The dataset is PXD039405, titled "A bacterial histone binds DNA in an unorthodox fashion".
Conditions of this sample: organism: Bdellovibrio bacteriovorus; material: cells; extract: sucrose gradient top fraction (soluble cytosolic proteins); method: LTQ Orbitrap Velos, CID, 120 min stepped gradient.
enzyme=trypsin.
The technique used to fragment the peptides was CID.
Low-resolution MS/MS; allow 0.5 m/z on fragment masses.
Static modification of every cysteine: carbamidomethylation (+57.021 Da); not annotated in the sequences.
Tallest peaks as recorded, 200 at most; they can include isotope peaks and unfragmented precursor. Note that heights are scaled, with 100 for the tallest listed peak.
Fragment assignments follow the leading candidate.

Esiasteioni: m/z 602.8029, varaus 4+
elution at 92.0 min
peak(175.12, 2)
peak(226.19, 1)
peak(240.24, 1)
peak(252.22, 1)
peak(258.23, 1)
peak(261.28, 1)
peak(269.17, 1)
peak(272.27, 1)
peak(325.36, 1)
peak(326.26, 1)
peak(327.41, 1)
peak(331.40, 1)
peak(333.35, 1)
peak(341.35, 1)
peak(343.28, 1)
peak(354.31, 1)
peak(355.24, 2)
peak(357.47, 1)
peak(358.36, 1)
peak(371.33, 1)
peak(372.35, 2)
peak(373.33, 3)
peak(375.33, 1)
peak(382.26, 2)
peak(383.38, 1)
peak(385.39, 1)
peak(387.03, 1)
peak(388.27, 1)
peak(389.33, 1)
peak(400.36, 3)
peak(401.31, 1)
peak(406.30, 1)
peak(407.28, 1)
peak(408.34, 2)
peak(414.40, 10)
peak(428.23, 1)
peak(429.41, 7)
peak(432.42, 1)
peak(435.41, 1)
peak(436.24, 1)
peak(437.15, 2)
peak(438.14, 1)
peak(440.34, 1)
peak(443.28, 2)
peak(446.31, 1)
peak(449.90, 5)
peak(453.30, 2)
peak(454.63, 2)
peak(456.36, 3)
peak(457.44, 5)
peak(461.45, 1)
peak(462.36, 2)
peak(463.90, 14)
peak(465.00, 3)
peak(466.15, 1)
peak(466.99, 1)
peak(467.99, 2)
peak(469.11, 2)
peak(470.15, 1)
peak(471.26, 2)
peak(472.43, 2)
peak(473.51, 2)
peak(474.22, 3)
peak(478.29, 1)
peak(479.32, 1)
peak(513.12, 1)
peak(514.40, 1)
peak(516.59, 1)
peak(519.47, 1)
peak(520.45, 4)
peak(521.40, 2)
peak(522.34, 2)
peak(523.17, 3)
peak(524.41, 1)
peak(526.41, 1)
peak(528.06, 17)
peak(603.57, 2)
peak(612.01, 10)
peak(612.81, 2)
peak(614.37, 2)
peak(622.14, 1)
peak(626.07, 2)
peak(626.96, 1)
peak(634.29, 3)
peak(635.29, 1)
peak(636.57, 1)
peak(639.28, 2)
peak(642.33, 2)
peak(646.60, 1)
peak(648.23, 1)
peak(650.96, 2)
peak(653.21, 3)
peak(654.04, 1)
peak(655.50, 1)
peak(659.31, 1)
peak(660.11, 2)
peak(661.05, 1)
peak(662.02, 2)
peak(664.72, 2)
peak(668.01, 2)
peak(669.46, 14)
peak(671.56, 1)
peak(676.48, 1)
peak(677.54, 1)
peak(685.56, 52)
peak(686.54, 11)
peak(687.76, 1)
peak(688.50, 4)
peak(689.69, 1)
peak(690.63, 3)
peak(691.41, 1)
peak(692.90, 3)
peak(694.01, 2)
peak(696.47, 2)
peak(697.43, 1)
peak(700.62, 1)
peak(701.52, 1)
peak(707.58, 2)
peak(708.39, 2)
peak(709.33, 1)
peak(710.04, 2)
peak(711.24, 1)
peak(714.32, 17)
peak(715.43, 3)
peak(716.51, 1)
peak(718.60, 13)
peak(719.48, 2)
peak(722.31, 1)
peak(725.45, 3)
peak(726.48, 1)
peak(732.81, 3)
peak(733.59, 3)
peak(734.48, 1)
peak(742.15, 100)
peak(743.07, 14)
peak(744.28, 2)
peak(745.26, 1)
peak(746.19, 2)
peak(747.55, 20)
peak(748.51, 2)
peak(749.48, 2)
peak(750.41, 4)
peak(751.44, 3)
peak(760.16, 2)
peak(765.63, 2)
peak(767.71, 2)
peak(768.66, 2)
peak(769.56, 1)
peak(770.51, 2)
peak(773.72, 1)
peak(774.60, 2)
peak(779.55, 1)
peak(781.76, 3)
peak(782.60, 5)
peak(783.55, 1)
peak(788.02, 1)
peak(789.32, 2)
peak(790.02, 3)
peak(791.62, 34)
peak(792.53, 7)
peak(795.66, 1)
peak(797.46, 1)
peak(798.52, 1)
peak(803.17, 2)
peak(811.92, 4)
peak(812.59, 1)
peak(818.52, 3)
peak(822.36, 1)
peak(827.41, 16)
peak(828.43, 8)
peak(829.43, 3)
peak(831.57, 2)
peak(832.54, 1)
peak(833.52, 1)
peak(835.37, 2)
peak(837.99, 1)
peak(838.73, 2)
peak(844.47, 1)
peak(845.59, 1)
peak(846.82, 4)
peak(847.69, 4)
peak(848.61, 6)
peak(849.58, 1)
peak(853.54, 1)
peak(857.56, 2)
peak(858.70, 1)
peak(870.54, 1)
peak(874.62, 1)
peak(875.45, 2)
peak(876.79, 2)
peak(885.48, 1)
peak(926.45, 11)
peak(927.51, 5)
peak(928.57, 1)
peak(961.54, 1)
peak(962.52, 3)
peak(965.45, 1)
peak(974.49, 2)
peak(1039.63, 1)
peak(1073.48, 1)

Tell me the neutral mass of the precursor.
2407.182 Da, where the mass equals 4 times (m/z − 1.00728).

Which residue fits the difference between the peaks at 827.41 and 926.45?
The step is 99.04; valine (V) has residue mass 99.07 and matches it.

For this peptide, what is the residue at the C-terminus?
Lysine (K).

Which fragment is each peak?
y8 857.56
y11^2 +NNH 612.01
y12^2 +M[+15.9949] 685.56
y13^2 +I 742.15
y14^2 +V 791.62
y14^3 528.06
b6 714.32
b7 +L 827.41
b7^2 414.40
b8 +V 926.45
b8^2 463.90
b6 M+1 715.43
b7 M+1 828.43
y8 M+1 858.70
b8 M+1 927.51

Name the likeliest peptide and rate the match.
1) MHPQYGLVIM[+15.9949]NNHPNISDAIK: 99%

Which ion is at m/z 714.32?
m/z 714.32 is b6: the first 6 residues (MHPQYG), charge 1+.

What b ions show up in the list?
b6, b7 and b8.